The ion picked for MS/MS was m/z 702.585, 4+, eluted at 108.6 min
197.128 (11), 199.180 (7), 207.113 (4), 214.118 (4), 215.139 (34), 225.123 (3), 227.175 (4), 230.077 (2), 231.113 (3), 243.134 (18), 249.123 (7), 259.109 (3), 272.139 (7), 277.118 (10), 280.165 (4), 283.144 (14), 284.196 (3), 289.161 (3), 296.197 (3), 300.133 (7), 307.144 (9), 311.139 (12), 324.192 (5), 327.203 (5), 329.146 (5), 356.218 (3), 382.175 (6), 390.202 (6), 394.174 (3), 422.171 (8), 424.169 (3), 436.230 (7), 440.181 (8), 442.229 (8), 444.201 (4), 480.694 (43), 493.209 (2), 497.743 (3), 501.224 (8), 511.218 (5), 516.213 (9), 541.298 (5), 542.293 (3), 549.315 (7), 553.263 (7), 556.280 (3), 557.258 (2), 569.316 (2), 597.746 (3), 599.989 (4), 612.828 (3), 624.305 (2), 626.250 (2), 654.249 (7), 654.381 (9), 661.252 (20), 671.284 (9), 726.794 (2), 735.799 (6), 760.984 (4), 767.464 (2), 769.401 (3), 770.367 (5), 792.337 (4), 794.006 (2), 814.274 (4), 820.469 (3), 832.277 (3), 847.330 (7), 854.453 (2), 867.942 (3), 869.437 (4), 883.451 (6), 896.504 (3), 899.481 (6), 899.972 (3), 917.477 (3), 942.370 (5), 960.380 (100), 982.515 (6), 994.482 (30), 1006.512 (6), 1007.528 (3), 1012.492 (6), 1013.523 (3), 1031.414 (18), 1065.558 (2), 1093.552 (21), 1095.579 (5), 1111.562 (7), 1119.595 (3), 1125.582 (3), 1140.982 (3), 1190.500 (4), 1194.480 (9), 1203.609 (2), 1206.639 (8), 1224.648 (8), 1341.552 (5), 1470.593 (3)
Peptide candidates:
* EIVNDPTKDVLIEFYAP[Oxidation]WC[Carbamidomethyl]GHC[Carbamidomethyl]K | 90%
Modifications: oxidation on P17, carbamidomethylation on C19 and carbamidomethylation on C22 | Formula: C126H187N31O38S2 | Calculated mass: 2806.3095 Da | Explained intensity: 78% | Source protein: Protein disulfide-isomerase (NEMVEDRAFT_v1g218982, A7SXD7) | Location: 373-395
Fragment annotation: internal-LI-28 199.180 | internal-VN 214.118 | a2 215.139 | b2-18 225.123 | internal-LI 227.175 | internal-ND 230.077 | b2 243.134 | internal-EF-28 249.123 | internal-EF-18 259.109 | internal-P[Oxidation]W-28 272.139 | internal-EF 277.118 | internal-FY-28 283.144 | internal-P[Oxidation]W 300.133 | y2 307.144 | internal-FY 311.139 | b3-18 324.192 | internal-IVN 327.203 | internal-VND 329.146 | internal-LIE 356.218 | internal-FYA 382.175 | internal-IEF 390.202 | internal-EFY-18 422.171 | y6^2 424.169 | internal-EFY 440.181 | internal-IVND 442.229 | y3 444.201 | y7^2 480.694 | b9-18^2 497.743 | y4 501.224 | internal-EFYA 511.218 | y8^2 516.213 | internal-PTKDV 541.298 | b5-18 553.263 | b10^2 556.280 | y9^2 597.746 | b11^2 612.828 | internal-P[Oxidation]WC[Carbamidomethyl]GH 654.249 | internal-PTKDVL 654.381 | y5 661.252 | y10^2 671.284 | y11-18^2 726.794 | y11^2 735.799 | y12^2 792.337 | internal-P[Oxidation]WC[Carbamidomethyl]GHC[Carbamidomethyl] 814.274 | y6 847.330 | y7 960.380 | b9-18 994.482 | b9 1012.492 | y8 1031.414 | b10-18 1093.552 | b10 1111.562 | y9 1194.480 | b11-18 1206.639 | b11 1224.648 | y10 1341.552 | y11 1470.593

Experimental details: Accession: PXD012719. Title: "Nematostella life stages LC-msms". Source species: Nematostella vectensis. Protease for the digest: trypsin. Acquired on Q Exactive with HCD.